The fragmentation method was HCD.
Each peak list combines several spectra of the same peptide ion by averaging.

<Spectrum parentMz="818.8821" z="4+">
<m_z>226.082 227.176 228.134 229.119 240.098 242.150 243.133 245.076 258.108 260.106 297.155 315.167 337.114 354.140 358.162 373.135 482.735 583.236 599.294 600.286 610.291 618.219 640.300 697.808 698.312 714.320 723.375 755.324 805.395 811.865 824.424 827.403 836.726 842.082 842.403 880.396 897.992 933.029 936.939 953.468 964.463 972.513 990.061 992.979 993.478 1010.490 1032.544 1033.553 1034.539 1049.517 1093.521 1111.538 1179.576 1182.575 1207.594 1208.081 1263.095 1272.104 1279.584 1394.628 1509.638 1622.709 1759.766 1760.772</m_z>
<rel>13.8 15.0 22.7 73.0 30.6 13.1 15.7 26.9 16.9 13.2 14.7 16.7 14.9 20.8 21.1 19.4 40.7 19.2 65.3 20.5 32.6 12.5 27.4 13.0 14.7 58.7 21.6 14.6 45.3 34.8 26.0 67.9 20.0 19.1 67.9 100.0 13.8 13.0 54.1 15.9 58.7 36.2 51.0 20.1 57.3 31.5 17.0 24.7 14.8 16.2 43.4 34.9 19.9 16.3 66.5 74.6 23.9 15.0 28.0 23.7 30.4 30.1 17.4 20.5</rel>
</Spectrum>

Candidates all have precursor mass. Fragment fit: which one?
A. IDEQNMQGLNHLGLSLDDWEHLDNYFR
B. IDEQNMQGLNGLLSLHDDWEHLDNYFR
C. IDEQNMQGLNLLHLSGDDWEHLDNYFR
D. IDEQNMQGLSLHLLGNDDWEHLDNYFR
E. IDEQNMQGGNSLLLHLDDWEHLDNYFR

IDEQNMQGGNSLLLHLDDWEHLDNYFR, labeled E. Matching b and y ions: 20 for A, 20 for B, 18 for C, 18 for D and 23 for E.

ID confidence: secure, 99%
Assigned peaks: [(880.40, "y13++"), (1208.08, "y20++ M+1"), (229.12, "b2+"), (827.40, "y6+"), (1207.59, "y20++"), (599.29, "y4+"), (714.32, "y5+"), (964.46, "y7+"), (993.48, "y15++"), (936.94, "y14++"), (805.40, "y20+++"), (1093.52, "y8+"), (482.74, "y7++"), (811.87, "y12++"), (240.10, "internal-EQ-H2O"), (1509.64, "y11+"), (1622.71, "y12+"), (1279.58, "y9+"), (640.30, "y9++"), (245.08, "internal-DE"), (1263.10, "y21-NH3++"), (1394.63, "y10+"), (358.16, "b3+"), (1760.77, "y13+ M+1"), (373.14, "internal-DEQ"), (583.24, "b5-NH3+"), (1759.77, "y13+"), (258.11, "internal-EQ"), (315.17, "internal-NSL"), (243.13, "y3++"), (227.18, "internal-LL"), (698.31, "y10++ M+1"), (297.16, "internal-NSL-H2O"), (755.32, "y11++"), (260.11, "internal-MQ"), (697.81, "y10++")]